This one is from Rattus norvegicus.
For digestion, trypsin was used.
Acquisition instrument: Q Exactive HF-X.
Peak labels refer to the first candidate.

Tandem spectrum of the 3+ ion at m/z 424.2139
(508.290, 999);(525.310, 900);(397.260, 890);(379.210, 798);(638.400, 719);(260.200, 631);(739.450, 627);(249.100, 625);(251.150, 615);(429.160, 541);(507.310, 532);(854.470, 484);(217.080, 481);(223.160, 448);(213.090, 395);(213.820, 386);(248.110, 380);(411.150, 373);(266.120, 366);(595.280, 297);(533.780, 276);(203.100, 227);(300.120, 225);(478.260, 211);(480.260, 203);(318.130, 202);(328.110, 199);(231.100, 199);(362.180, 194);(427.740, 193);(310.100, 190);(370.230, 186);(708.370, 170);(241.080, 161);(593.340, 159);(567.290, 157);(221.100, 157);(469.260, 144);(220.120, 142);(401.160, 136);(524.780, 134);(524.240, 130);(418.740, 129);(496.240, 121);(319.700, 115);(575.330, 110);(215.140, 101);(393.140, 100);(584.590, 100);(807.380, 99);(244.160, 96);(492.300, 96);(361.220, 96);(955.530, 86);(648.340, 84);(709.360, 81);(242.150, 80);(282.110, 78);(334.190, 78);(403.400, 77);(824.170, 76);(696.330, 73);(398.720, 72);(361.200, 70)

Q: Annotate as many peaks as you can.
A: y2 = 260.200, y3 = 397.260, y4 = 525.310, y5 = 638.400, y5²⁺ = 319.700, y6 = 739.450, y6²⁺ = 370.230, y7 = 854.470, y7²⁺ = 427.740, y8 = 955.530, y8²⁺ = 478.260, y4-NH3 = 508.290, y6-H2O²⁺ = 361.220, y7-H2O²⁺ = 418.740, y8-H2O²⁺ = 469.260, y9-H2O²⁺ = 533.780, internal-TDT-H2O = 300.120, internal-TDT = 318.130, internal-IQH = 379.210, internal-TIQH = 480.260

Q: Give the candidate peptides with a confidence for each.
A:
1. GEETDTIQHIK (99%)